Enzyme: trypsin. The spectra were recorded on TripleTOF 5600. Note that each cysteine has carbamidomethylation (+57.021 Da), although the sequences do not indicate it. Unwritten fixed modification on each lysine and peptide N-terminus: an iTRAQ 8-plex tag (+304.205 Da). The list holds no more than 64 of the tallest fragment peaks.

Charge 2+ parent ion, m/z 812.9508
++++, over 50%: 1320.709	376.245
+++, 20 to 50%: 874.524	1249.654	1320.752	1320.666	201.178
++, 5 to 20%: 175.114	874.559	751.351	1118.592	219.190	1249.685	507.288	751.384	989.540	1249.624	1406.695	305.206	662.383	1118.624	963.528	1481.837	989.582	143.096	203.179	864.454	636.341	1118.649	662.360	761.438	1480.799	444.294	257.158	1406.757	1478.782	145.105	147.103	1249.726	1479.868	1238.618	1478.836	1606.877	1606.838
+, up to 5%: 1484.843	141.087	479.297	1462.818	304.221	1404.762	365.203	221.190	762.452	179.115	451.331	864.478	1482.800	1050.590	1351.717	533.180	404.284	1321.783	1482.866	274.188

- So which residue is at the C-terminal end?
  Arginine (R).

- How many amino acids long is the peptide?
  Number of residues: 12.

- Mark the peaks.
  y2-17 257.158; y2 274.188; b1 376.245; y4 444.294; a2 479.297; b2 507.288; b3 636.341; y6 662.360; b4 751.351; y7 761.438; b5 864.454; y8 874.524; b6 963.528; y9 989.540; y10 1118.592; b9 1238.618; y11 1249.624

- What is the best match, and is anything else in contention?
  AMEDLVSMGLVR
Confidence: 0.99
Other possibilities: nothing close

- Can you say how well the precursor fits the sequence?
  The m/z calculates to 812.9388, so the error is +14.7 ppm.

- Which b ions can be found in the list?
  b1, b2, b3, b4, b5, b6 and b9.